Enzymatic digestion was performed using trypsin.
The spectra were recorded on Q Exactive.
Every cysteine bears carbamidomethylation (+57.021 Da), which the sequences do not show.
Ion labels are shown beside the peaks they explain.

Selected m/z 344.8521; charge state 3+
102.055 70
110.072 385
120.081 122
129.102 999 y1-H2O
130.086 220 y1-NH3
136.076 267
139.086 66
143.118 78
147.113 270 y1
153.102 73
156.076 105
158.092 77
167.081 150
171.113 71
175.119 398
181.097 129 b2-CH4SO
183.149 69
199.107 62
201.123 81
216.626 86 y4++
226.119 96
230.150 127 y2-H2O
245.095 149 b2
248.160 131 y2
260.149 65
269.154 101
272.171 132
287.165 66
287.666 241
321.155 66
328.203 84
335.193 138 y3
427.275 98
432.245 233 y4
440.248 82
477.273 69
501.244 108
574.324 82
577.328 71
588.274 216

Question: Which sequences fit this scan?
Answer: PM(+15.99)LKDPSTK
ID confidence: 99%